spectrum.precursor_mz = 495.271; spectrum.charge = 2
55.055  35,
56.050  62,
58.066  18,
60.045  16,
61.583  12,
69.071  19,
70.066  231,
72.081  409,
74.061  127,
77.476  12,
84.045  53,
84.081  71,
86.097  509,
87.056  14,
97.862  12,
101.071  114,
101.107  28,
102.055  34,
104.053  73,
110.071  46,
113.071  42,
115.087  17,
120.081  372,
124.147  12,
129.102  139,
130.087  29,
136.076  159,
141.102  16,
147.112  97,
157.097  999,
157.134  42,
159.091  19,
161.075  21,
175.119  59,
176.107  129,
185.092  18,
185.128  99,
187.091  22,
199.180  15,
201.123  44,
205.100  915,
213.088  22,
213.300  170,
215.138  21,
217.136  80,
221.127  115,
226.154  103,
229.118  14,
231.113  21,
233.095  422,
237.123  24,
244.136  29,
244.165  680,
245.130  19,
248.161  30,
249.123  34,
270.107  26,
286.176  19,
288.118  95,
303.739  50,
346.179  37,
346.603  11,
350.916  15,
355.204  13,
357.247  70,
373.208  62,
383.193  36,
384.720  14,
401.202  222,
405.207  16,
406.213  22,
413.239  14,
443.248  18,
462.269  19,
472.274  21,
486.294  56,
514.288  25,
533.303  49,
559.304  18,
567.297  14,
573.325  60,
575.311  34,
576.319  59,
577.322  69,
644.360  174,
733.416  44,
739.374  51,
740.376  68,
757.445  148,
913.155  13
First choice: TMIATDIPK
Reliability: 0.99
Mods: none
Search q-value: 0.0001
Source protein: Universal stress protein UspA (FTRO_0040140, A0A3F3HEM5)
Protein's organism: Fructobacillus tropaeoli
Neutral mass: 988.527 Da
Order not shown by the fragments: T1-M2
Ion assignments: {"70.066": "P immonium", "74.061": "a1", "84.081": "K-NH3 immonium", "86.097": "L/I immonium", "101.107": "K immonium", "104.053": "M immonium", "129.102": "y1-H2O", "130.087": "y1-NH3", "147.112": "y1", "157.134": "internal-IA-CO", "185.128": "internal-IA", "201.123": "internal-DI-CO", "205.100": "a2", "217.136": "internal-MI-CO", "226.154": "y2-H2O", "229.118": "internal-DI", "233.095": "b2", "244.165": "y2", "245.130": "internal-MI", "270.107": "internal-ATD-H2O", "286.176": "internal-IAT", "288.118": "internal-ATD", "346.179": "b3", "357.247": "y3", "401.202": "internal-IATD", "472.274": "y4", "573.325": "y5", "644.360": "y6", "757.445": "y7"}

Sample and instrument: Sampled organism(s): Fructobacillus tropaeoli. Sample conditions: strain: CRL 2034; material: cell-free extract; medium: MRSf; time: 24 h growth; extract: size-exclusion chromatography selenium peak fraction, trypsin digest. Digest: trypsin. The mass spectrometer used was Q Exactive HF, with HCD as the fragmentation method.